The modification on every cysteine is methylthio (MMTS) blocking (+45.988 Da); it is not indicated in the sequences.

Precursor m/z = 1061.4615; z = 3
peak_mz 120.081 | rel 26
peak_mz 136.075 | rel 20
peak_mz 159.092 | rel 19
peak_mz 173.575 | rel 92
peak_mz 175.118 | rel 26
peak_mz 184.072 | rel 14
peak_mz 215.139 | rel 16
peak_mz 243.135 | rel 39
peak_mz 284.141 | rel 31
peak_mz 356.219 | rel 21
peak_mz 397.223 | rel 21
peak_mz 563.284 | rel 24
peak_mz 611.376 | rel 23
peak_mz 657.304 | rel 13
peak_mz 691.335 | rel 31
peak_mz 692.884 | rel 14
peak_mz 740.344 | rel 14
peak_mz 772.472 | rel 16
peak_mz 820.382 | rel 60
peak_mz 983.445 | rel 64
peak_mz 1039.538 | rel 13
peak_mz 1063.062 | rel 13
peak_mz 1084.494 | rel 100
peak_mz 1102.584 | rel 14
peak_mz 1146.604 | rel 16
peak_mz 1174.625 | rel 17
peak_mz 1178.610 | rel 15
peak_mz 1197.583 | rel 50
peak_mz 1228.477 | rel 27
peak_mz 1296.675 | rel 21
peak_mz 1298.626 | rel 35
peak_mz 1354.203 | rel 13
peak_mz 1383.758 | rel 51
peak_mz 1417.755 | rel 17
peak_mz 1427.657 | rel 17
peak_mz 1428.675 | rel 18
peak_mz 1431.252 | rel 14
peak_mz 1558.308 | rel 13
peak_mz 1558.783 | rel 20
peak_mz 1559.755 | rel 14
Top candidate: GMGESCFEDLLPWLMETLTYEQSSVDR (0.90)
Modifications: only the fixed ones
Elemental formula: C137H208N32O47S4
Theoretical neutral mass: 3181.3752 Da
Error: -3.9 ppm
Matched intensity: 54%
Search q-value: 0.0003
From protein: Stalled ribosome sensor GCN1 (Gcn1, E9PVA8)
Location: 1687-1713
Taxon: Mus musculus
Matched peaks: y1 = 175.118 | y5 = 563.284 | y6 = 691.335 | y7 = 820.382 | y8 = 983.445 | y9 = 1084.494 | y10 = 1197.583 | y11 = 1298.626 | y12 = 1427.657 | b11 = 1228.477 | TL internal = 215.139 | PW internal = 284.141 | LPW internal = 397.223 | PWLME internal = 657.304 | imm(F) = 120.081 | imm(Y) = 136.075 | imm(W) = 159.092

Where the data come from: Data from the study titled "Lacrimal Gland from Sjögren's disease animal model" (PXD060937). The biological source of the sample is Mus musculus. Sample details: material: lacrimal gland; strain: BALB/c; health: healthy control; time: 38 weeks of age; extract: urea lysate, S-Trap tryptic digest. Digestion enzyme: trypsin. Run on Orbitrap Fusion ETD, fragmented with HCD.